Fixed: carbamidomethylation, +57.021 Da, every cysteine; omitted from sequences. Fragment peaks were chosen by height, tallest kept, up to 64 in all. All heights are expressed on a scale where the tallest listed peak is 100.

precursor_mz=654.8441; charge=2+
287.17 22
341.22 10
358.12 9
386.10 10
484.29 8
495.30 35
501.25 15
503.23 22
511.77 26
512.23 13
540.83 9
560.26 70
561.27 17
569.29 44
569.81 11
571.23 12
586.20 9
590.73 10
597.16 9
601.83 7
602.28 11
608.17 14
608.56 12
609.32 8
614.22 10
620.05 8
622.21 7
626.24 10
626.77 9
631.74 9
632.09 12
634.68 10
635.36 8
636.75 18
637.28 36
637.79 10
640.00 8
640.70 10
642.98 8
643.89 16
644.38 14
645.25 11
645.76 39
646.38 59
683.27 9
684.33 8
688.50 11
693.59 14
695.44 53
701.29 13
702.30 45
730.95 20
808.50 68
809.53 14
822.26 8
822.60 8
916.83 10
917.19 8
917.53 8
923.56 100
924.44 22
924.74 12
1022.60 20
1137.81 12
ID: GNDVDLSIYKGK (confidence 0.99)
Modifications: none; Elemental formula: C57H93N15O20; Share of listed intensity explained: 44%; Observed mass: 1307.674 Da; Residues whose order the peaks leave open: G1-N2, Y9-K12
Assigned peaks:
  495.30 y4+
  695.44 y6+
  808.50 y7+
  923.56 y8+
  1022.60 y9+
  511.77 y9++
  569.29 y10++
  287.17 b3+
  386.10 b4+
  501.25 b5+
  614.22 b6+
  701.29 b7+
  484.29 b5-NH3+
  683.27 b7-H2O+
  358.12 a4+
  645.76 prec-H2O++
  809.53 y7+ iso1
  924.44 y8+ iso1

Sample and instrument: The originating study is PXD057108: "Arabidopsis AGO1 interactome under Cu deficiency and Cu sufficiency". The sample derives from Arabidopsis thaliana. Sample conditions: strain: Col-0; material: seedlings; time: 12 days growth; extract: Strep-Tactin affinity purification of TST-AGO1 complexes. Digestion enzyme: trypsin. The instrument in this experiment was Orbitrap Fusion; ions were fragmented by CID. Fragment tolerance: 0.5 m/z.